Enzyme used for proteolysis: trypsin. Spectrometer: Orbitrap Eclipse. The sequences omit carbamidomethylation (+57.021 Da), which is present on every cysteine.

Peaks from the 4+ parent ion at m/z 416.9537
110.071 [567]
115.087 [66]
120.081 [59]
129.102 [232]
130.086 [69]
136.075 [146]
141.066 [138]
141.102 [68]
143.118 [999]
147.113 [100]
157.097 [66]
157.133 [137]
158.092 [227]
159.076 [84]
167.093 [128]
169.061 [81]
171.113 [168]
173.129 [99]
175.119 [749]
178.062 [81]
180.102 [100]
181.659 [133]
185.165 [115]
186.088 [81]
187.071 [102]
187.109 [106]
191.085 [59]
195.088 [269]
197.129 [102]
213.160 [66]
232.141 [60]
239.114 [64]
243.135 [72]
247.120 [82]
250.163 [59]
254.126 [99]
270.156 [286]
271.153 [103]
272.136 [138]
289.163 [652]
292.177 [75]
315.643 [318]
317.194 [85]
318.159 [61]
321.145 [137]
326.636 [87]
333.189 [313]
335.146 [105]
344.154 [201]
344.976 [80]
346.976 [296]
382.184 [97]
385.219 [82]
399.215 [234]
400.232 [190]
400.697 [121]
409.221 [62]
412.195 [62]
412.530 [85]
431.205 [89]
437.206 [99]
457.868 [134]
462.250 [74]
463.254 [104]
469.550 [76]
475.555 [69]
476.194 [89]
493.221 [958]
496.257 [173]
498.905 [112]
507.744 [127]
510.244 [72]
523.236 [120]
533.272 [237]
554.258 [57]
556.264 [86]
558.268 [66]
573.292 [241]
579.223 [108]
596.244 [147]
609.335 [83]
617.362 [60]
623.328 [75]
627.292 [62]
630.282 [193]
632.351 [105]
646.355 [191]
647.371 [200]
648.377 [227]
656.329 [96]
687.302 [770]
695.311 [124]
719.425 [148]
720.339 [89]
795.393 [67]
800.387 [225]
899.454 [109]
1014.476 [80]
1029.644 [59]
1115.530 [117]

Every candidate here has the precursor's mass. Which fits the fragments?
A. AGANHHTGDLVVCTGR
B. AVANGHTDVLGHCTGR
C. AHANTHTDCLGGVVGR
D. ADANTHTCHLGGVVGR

AVANGHTDVLGHCTGR, option B. Matched b and y ions per candidate: 4 for A, 18 for B, 3 for C and 3 for D.

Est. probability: 0.99
Ion assignments: 110.071: Imm-H | 141.066: int(TG-H2O) | 143.118: a2 | 158.092: y1-NH3 | 159.076: int(TG) | 167.093: int(GH-CO) | 171.113: b2 | 175.119: y1 | 185.165: int(VL-CO) | 186.088: int(AN) | 195.088: int(GH) | 213.160: int(VL) | 232.141: y2 | 239.114: int(HT) | 315.643: y5++ | 333.189: y3 | 335.146: y6-H2O++ | 344.154: y6++ | 400.697: y7++ | 437.206: y12+++ | 476.194: y4-NH3 | 493.221: y4 | 498.905: y14+++ | 507.744: y9++ | 558.268: y10++ | 630.282: y5 | 687.302: y6 | 800.387: y7 | 899.454: y8 | 1014.476: y9 | 1115.530: y10